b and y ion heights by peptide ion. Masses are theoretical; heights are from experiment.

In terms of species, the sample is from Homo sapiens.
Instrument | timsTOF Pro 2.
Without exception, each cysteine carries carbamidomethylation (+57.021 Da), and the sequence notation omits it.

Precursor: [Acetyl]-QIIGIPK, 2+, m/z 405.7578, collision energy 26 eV
MZ = 284.160, y = 1.00, annotation = b2
MZ = 357.250, y = 0.75, annotation = y3
MZ = 397.245, y = 0.21, annotation = b3
MZ = 414.271, y = 0.60, annotation = y4
MZ = 454.266, y = 0.67, annotation = b4
MZ = 527.355, y = 0.54, annotation = y5
MZ = 567.350, y = 0.09, annotation = b5

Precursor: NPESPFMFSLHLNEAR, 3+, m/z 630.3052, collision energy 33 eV
MZ = 212.103, y = 0.15, annotation = b2
MZ = 245.124, y = 0.25, annotation = y4²⁺
MZ = 246.156, y = 0.26, annotation = y2
MZ = 341.146, y = 0.44, annotation = b3
MZ = 370.196, y = 0.26, annotation = y6²⁺
MZ = 375.199, y = 0.16, annotation = y3
MZ = 426.738, y = 0.15, annotation = y7²⁺
MZ = 428.178, y = 0.19, annotation = b4
MZ = 470.254, y = 0.27, annotation = y8²⁺
MZ = 489.242, y = 0.41, annotation = y4
MZ = 525.230, y = 0.12, annotation = b5
MZ = 543.788, y = 0.40, annotation = y9²⁺
MZ = 602.326, y = 1.00, annotation = y5
MZ = 609.308, y = 0.56, annotation = y10²⁺
MZ = 672.299, y = 0.22, annotation = b6
MZ = 682.843, y = 0.54, annotation = y11²⁺
MZ = 731.369, y = 0.49, annotation = y12²⁺
MZ = 739.385, y = 0.88, annotation = y6
MZ = 774.885, y = 0.22, annotation = y13²⁺
MZ = 803.339, y = 0.25, annotation = b7
MZ = 822.380, y = 0.06, annotation = b14²⁺
MZ = 839.406, y = 0.29, annotation = y14²⁺
MZ = 852.469, y = 0.27, annotation = y7
MZ = 887.933, y = 0.26, annotation = y15²⁺
MZ = 939.501, y = 0.42, annotation = y8
MZ = 1086.569, y = 0.14, annotation = y9
MZ = 1217.609, y = 0.23, annotation = y10

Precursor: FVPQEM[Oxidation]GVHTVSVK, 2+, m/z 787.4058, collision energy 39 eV
MZ = 333.213, y = 0.55, annotation = y3
MZ = 472.255, y = 0.64, annotation = b4
MZ = 533.329, y = 0.73, annotation = y5
MZ = 904.423, y = 0.55, annotation = b8
MZ = 973.514, y = 1.00, annotation = y9
MZ = 1102.556, y = 0.20, annotation = y10
MZ = 1230.615, y = 0.36, annotation = y11
MZ = 1327.667, y = 0.67, annotation = y12